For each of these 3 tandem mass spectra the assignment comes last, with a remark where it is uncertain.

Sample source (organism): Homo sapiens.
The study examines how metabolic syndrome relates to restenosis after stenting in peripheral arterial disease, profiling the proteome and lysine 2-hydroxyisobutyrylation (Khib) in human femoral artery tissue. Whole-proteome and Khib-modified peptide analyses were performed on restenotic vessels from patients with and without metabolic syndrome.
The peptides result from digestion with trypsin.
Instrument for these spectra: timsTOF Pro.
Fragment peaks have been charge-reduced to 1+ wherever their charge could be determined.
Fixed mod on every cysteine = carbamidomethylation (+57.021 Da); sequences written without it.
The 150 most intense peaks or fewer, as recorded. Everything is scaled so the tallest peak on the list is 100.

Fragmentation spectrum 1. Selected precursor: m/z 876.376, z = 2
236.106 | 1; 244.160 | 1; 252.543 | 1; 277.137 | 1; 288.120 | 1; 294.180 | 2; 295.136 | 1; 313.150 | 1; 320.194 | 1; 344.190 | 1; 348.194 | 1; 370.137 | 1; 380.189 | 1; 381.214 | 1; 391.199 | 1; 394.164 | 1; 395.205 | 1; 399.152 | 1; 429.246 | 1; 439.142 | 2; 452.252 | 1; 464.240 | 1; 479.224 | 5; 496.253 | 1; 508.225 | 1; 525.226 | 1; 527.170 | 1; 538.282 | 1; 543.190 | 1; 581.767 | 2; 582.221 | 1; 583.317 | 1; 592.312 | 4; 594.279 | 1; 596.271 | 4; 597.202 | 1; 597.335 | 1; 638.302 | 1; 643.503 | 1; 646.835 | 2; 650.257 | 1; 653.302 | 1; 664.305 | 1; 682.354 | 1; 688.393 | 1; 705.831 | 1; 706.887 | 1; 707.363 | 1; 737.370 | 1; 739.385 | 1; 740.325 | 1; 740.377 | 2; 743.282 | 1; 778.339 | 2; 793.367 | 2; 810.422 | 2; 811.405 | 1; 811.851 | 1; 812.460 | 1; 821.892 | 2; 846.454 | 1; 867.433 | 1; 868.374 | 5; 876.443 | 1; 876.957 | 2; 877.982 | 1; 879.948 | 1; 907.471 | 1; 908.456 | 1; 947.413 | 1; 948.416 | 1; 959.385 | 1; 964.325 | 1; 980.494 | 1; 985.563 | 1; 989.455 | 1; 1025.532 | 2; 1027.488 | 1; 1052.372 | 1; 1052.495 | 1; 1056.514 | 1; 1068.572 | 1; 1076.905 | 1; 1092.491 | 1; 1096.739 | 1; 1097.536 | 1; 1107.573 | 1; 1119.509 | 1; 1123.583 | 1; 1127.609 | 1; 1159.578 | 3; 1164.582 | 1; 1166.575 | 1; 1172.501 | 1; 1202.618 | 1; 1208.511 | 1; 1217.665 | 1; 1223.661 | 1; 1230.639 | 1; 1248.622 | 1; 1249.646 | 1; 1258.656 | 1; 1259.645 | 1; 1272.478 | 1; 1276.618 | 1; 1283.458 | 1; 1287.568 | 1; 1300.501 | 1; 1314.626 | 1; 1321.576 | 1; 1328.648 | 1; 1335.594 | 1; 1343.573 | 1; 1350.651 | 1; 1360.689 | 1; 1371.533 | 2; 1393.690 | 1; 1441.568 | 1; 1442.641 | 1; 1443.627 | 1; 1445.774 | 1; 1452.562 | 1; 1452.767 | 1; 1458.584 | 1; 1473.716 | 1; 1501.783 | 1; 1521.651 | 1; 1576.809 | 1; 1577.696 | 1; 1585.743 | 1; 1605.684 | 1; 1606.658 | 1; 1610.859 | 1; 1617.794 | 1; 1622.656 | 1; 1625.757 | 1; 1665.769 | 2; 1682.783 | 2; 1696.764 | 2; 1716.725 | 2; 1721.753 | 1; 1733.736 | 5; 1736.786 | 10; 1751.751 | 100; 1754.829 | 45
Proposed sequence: ETADTDTADQVMASFK + a sodium ion in place of a proton (+21.982 Da) (site open) 0.40
Assigned peaks: 294.180 is y2, 381.214 is y3, 399.152 is b4-H2O, 452.252 is y4, 682.354 is y6, 810.422 is y7, 811.851 is y15^2+, 947.413 is y8, 948.416 is y8 13C, 1052.372 is b10-H2O, 1119.509 is y10, 1283.458 is b12-NH3, 1300.501 is b12, 1335.594 is y12, 1371.533 is b13, 1458.584 is b14, 1521.651 is y14, 1605.684 is y15-NH3, 1751.751 is parent

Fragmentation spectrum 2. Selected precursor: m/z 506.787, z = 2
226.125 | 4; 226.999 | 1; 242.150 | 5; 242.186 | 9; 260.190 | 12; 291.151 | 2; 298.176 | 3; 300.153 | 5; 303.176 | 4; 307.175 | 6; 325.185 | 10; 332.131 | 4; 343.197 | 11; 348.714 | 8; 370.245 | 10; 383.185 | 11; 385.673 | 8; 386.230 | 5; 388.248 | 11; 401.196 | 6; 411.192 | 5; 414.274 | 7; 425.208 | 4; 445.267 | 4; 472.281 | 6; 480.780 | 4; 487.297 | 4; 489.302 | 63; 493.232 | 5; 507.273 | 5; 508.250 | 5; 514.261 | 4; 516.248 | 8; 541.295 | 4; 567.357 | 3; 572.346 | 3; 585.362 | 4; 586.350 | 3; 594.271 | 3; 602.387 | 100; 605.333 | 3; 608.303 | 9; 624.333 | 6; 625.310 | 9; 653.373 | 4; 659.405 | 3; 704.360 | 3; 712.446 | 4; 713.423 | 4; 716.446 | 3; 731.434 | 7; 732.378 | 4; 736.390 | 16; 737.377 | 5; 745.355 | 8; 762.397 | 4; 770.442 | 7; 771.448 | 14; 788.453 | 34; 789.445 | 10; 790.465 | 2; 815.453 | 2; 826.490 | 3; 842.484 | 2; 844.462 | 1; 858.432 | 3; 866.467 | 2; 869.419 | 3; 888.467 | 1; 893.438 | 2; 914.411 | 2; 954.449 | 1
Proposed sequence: E[-18.0106]IGELTQLK 0.85
Share of listed intensity explained: 54%; Organism: Homo sapiens; Order not fixed by the main ion series: E1-I2, Q7-L8
Assigned peaks: 242.150 is int QL, 242.186 is y2-H2O, 300.153 is int IGE, 325.185 is int LTQ-H2O, 343.197 is int LTQ, 370.245 is y3-H2O, 388.248 is y3, 411.192 is b4, 472.281 is y4-NH3, 489.302 is y4, 585.362 is y5-NH3, 602.387 is y5, 625.310 is b6, 713.423 is y6-H2O, 731.434 is y6, 770.442 is y7-H2O, 788.453 is y7, 866.467 is b8

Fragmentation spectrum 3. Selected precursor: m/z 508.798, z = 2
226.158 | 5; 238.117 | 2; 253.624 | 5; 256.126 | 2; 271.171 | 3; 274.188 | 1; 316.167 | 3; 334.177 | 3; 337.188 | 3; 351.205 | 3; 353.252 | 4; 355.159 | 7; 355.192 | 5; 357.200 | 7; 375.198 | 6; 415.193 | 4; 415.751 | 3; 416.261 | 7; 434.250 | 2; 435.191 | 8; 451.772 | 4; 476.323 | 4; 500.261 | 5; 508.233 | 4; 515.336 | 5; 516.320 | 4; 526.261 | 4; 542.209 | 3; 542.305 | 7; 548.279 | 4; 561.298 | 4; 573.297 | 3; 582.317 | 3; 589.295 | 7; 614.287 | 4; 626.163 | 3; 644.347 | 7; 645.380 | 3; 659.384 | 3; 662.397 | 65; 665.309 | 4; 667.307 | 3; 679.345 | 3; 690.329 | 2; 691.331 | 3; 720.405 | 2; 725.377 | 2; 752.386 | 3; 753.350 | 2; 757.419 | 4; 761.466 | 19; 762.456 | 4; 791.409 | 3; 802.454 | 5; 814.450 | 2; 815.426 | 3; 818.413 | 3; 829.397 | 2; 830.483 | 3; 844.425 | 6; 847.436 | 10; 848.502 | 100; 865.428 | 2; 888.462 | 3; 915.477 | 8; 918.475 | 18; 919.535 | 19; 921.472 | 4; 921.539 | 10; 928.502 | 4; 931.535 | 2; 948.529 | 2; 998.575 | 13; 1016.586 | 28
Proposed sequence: PASVFVQLR 0.99
Share of listed intensity explained: 52%; Organism: Homo sapiens; Order not fixed by the main ion series: Q7-R9
Assigned peaks: 238.117 is b3-H2O, 256.126 is b3, 271.171 is y2-NH3, 316.167 is int SVF-H2O, 334.177 is int SVF, 337.188 is b4-H2O, 355.192 is b4, 415.751 is y7-H2O^2+, 416.261 is y3, 515.336 is y4, 645.380 is y5-NH3, 662.397 is y5, 761.466 is y6, 830.483 is y7-H2O, 848.502 is y7, 919.535 is y8, 1016.586 is parent